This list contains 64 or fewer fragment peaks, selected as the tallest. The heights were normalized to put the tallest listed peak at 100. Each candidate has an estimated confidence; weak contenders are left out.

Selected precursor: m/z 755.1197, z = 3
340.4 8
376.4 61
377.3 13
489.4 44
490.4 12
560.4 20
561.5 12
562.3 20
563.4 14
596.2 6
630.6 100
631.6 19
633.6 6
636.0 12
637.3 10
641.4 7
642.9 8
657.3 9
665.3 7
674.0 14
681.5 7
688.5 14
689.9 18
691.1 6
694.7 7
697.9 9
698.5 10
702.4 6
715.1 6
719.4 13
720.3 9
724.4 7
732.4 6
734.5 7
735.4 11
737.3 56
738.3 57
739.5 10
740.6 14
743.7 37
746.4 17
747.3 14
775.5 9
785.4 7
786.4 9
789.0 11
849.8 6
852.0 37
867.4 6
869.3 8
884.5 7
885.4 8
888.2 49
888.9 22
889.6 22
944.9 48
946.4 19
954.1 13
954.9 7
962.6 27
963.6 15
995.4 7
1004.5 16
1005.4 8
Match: LLLPEDPLISGLLNSQALK[TMT6plex] - 0.99
PTMs: a TMT 6/10/11-plex tag on K19
Molecular formula: C101[13C]4H180N23[15N]O30
Monoisotopic mass: 2262.3402 Da
Mass error: -1.3 ppm
Intensity explained: 44%
Cleavages seen: 11 of 18
Protein match: Fatty acid synthase (Fasn, P19096)
Position in protein: 1202-1220
Species: Mus musculus
Measured neutral mass: 2262.337 Da
Stretches of unproven order: P4-E5, S10-L13
Peak annotations:
340.4 8 b3
376.4 61 y1
377.3 13 y1 isotope
489.4 44 y2
490.4 12 y2 isotope
560.4 20 y3
561.5 12 none
562.3 20 none
563.4 14 none
596.2 6 none
630.6 100 y10^2+
631.6 19 none
633.6 6 none
636.0 12 none
637.3 10 none
641.4 7 none
642.9 8 none
657.3 9 none
665.3 7 none
674.0 14 none
681.5 7 b6
688.5 14 y4
689.9 18 none
691.1 6 none
694.7 7 none
697.9 9 none
698.5 10 none
702.4 6 none
715.1 6 none
719.4 13 none
720.3 9 none
724.4 7 none
732.4 6 none
734.5 7 y12-H2O^2+
735.4 11 none
737.3 56 none
738.3 57 none
739.5 10 none
740.6 14 none
743.7 37 y12^2+
746.4 17 none
747.3 14 none
775.5 9 y5
785.4 7 none
786.4 9 none
789.0 11 none
849.8 6 y14^2+
852.0 37 none
867.4 6 none
869.3 8 none
884.5 7 none
885.4 8 none
888.2 49 b17^2+
888.9 22 none
889.6 22 y6
944.9 48 b18^2+
946.4 19 none
954.1 13 none
954.9 7 none
962.6 27 y16^2+
963.6 15 none
995.4 7 none
1004.5 16 none
1005.4 8 none

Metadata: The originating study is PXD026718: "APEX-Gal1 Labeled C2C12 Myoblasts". Taxonomy: Mus musculus. Recorded for this sample: strain: C2C12; material: myoblast cells; treatment: APEX-galectin-1 proximity labeling; extract: streptavidin enrichment of biotinylated proteins. Proteins were proteolysed with trypsin. How were the spectra acquired? On Orbitrap Fusion, using CID. Expect fragment mass errors of up to 0.5 m/z.